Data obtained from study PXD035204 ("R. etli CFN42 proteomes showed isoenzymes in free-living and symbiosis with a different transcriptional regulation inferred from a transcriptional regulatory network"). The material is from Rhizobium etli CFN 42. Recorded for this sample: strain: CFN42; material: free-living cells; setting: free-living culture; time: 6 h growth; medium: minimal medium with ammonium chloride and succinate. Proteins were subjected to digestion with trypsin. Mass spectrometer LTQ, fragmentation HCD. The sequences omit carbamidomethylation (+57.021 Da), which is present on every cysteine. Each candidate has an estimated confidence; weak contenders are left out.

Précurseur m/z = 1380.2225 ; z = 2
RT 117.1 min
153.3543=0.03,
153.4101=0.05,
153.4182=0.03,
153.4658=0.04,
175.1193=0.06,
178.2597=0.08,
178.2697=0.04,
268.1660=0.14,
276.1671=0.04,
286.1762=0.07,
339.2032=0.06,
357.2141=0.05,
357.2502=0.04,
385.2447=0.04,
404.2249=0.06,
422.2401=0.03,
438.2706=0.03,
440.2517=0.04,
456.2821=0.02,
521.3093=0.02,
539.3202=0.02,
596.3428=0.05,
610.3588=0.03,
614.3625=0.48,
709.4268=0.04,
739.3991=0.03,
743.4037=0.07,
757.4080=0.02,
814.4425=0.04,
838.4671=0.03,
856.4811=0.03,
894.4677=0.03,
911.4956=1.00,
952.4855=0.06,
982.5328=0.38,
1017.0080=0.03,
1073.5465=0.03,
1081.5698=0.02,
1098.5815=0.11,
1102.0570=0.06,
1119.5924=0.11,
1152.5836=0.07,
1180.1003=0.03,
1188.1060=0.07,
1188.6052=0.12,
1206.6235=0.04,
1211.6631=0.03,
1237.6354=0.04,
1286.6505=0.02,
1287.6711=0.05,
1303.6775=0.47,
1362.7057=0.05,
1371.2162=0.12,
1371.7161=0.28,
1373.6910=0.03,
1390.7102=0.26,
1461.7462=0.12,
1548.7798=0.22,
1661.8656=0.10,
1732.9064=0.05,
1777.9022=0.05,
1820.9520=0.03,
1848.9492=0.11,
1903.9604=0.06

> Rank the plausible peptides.
VSVVATGLEGNALSASPSHAPAEPIQTR
Posterior probability: 99%

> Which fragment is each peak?
y1 175.1193
b3-H2O 268.1660
y2 276.1671
b3 286.1762
internal PIQ 339.2032
internal SVVA 357.2141
a4 357.2502
b4 385.2447
y3 404.2249
b5-H2O 438.2706
internal PIQT 440.2517
b5 456.2821
b6-H2O 539.3202
b7-H2O 596.3428
b8-H2O 709.4268
y6 743.4037
y7 814.4425
b9-H2O 838.4671
b9 856.4811
y8-NH3 894.4677
y8 911.4956
y19 2+ 952.4855
y9 982.5328
y20 2+ 1017.0080
b23 2+ 1073.5465
b12 1098.5815
y22 2+ 1102.0570
y10 1119.5924
y23 2+ 1152.5836
y24 2+ 1188.1060
y11-H2O 1188.6052
y11 1206.6235
b13 1211.6631
y25 2+ 1237.6354
y12-NH3 1286.6505
y12 1303.6775
p-H2O 2+ 1371.2162
p-NH3 2+ 1371.7161
y13-NH3 1373.6910
y13 1390.7102
y14 1461.7462
y15 1548.7798
y16 1661.8656
y17 1732.9064
b19 1777.9022
a20 1820.9520
b20 1848.9492
y19 1903.9604

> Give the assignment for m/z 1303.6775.
Assignment for m/z 1303.6775: y12, i.e. the last 12 residues (PSHAPAEPIQTR), charge 1+.

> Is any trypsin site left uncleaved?
Zero missed sites.

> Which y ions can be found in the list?
y1, y2, y3, y6, y7, y8, y9, y10, y11, y12, y13, y14, y15, y16, y17, y19, y20, y22, y23, y24 and y25.